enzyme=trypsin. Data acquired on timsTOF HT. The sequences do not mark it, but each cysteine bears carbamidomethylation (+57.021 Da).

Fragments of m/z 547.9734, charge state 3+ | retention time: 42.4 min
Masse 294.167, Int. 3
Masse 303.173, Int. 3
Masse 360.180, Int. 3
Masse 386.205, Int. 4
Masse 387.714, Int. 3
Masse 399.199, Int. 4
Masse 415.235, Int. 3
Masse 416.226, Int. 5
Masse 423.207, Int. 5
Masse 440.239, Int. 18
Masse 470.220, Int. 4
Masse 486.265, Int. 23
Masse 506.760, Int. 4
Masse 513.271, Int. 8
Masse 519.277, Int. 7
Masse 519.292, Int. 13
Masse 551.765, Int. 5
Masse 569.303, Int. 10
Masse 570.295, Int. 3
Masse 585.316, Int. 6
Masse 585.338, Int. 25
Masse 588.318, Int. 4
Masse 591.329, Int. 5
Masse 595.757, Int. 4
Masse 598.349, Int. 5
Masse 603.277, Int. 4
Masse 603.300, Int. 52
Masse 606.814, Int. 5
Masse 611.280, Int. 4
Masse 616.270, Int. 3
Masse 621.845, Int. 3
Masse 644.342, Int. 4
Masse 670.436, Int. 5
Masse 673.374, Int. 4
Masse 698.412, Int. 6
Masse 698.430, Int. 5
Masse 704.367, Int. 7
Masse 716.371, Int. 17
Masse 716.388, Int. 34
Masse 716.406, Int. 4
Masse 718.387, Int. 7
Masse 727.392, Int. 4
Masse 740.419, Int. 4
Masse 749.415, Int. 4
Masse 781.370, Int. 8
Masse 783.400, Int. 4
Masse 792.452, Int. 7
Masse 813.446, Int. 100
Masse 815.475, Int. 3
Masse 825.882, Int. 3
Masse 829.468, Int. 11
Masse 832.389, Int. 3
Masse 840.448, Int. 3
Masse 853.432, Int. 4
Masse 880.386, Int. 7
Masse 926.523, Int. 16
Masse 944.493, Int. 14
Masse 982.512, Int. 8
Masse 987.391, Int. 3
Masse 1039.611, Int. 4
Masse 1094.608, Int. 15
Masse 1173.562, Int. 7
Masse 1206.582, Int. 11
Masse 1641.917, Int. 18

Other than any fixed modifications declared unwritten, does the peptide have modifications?
Modifications to report: none.

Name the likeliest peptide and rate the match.
LRTDVIDILYQHR (confidence 0.99)

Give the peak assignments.
m/z 294.167: y2-H2O
m/z 415.235: y6++
m/z 423.207: y3-NH3
m/z 440.239: y3
m/z 486.265: b4
m/z 585.338: b5
m/z 603.300: y4
m/z 698.412: b6
m/z 716.388: y5
m/z 813.446: b7
m/z 829.468: y6
m/z 926.523: b8
m/z 944.493: y7
m/z 1039.611: b9

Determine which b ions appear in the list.
b4, b5, b6, b7, b8 and b9.

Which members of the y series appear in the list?
y3, y4, y5, y6 and y7.

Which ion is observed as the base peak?
The ion at m/z 813.446 is b7, corresponding to the first 7 residues (LRTDVID), charge 1+.